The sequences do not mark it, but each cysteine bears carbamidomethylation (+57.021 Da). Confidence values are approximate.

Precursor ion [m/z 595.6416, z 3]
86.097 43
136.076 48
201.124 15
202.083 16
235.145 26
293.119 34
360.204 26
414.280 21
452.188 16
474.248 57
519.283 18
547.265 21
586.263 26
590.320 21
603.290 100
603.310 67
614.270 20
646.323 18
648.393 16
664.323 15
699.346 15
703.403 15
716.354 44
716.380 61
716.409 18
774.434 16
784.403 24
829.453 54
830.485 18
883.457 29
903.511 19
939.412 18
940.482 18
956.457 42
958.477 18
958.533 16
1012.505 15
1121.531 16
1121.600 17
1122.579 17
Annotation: [(86.097, "L/I immonium"), (136.076, "Y immonium"), (201.124, "internal SI"), (202.083, "internal SN"), (235.145, "a2"), (360.204, "y3"), (474.248, "y4"), (519.283, "internal IYEL"), (586.263, "y5-NH3"), (603.290, "y5"), (646.323, "b6-H2O"), (664.323, "b6"), (699.346, "y6-NH3"), (716.380, "y6"), (829.453, "y7"), (939.412, "b8-NH3"), (940.482, "y8-H2O"), (956.457, "b8"), (958.477, "y8")]
Suggested sequence: VYSNSIYELLENGQR, very strong
Modifications: none; Monoisotopic mass: 1783.8741 Da; Protein: Stimulator of interferon genes protein (STING1, Q86WV6); Species: Homo sapiens; Observed mass: 1783.903 Da

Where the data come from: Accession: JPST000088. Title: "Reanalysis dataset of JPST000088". The specimen is from Homo sapiens. The protease here was trypsin. Mass spectrometer: TripleTOF 5600.